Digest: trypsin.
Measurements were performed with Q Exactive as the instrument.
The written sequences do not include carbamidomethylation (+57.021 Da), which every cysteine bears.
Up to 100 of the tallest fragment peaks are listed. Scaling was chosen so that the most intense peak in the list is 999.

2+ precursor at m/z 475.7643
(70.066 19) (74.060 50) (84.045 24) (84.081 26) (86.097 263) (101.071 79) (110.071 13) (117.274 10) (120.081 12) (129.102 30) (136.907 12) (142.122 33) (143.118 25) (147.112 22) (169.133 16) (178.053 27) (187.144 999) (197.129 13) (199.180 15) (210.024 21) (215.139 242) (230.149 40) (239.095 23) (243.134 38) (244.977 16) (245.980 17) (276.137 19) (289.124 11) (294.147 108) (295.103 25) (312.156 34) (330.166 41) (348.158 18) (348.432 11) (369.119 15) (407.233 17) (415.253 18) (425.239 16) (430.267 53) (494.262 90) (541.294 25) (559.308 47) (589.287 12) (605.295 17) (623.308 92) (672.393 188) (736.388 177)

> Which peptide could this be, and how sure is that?
TIIESIM(ox)K 99%

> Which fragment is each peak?
a1+ 74.060, imm. E-H2O 84.045, imm. K-NH3 84.081, imm. L/I 86.097, y1-H2O+ 129.102, y1+ 147.112, a2+ 187.144, b2-H2O+ 197.129, b2+ 215.139, y2-CH4SO+ 230.149, int IE 243.134, y2-H2O+ 276.137, y2+ 294.147, y5++ 312.156, int IES 330.166, int SIM(ox) 348.158, y3+ 407.233, y7++ 425.239, y4-CH4SO+ 430.267, y4+ 494.262, y5-CH4SO+ 559.308, y5-H2O+ 605.295, y5+ 623.308, y6-CH4SO+ 672.393, y6+ 736.388

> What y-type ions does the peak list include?
y1, y2, y3, y4, y5, y6 and y7.

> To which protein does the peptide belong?
Pyruvate dehydrogenase E1 component subunit beta (C3747_20g79, A0A2V2XA32, Trypanosoma cruzi), residues 267 to 274 (not unique: other genes encoding it, 2).

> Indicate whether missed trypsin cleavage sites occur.
Missed cleavages: none.

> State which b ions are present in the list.
b2.